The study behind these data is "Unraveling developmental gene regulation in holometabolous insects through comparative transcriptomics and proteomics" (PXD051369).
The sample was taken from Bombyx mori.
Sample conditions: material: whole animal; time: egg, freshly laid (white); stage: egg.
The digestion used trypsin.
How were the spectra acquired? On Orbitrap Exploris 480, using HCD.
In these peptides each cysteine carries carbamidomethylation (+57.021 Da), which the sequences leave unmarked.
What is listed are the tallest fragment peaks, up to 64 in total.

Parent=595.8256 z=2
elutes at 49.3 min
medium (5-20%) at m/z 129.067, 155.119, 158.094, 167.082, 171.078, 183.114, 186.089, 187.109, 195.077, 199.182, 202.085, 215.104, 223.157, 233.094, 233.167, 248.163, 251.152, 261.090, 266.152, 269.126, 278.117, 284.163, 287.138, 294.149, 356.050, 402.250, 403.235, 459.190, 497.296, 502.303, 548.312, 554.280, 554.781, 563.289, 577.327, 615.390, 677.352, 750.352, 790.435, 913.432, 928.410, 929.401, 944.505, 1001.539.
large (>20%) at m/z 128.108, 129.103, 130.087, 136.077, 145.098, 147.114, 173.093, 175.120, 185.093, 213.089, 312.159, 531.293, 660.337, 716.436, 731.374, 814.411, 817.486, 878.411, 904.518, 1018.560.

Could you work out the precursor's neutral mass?
By the relation M = (m/z − 1.00728) × 2, M is 1189.637 Da.

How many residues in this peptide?
A total of 11 residues.

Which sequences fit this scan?
TANSTTLVVER (0.99)

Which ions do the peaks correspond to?
145.10: a2, 158.09: y1-NH3, 173.09: b2, 175.12: y1, 269.13: b3-H2O, 287.14: b3, 403.24: y3, 502.30: y4, 615.39: y5, 716.44: y6, 817.49: y7, 904.52: y8, 1001.54: y9-NH3, 1018.56: y9

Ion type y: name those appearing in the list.
y1, y3, y4, y5, y6, y7, y8 and y9.

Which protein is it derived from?
Winged helix-turn-helix domain-containing protein (A0A8R2AKZ9), residues 16 to 26 (not unique: other genes encoding it, 1).